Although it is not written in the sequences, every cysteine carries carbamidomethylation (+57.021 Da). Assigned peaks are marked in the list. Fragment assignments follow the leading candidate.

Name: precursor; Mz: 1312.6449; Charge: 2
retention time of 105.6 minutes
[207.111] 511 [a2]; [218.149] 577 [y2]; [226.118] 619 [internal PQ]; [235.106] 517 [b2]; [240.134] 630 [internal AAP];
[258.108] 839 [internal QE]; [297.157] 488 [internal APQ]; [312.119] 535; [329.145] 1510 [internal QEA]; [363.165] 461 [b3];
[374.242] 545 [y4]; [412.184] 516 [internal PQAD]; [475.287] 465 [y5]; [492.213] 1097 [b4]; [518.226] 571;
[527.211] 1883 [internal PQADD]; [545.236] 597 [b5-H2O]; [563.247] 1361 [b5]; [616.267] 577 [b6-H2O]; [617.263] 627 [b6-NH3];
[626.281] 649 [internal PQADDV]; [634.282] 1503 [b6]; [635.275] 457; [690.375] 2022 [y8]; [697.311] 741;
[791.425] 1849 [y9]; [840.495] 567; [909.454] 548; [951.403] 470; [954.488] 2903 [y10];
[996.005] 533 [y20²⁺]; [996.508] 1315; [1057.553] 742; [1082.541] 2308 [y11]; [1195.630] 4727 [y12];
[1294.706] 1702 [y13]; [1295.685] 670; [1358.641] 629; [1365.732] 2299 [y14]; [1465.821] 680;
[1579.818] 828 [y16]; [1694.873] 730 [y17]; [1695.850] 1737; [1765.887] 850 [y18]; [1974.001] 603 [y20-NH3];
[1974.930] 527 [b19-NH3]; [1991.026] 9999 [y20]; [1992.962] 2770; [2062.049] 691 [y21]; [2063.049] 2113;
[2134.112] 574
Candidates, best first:
1. SFQEAAPQADDVAVLQYTGGTTGVAK	99%
Modifications: none
Chemical formula: C114H178N30O41
Theoretical neutral mass: 2623.2766 Da
Cleavages seen: 18 of 25
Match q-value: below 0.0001
Protein: Long-chain-fatty-acid--CoA ligase (fadD1, Q9HYU4)
Protein positions: 198-223
Protein's organism: Pseudomonas aeruginosa

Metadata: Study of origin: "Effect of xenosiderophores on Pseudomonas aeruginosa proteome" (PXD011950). Biological source: Pseudomonas aeruginosa PAO1. Sample details: strain: PAO1; material: cell lysate; medium: iron-starvation medium. The peptides result from digestion with trypsin. The measurements were made on Q Exactive.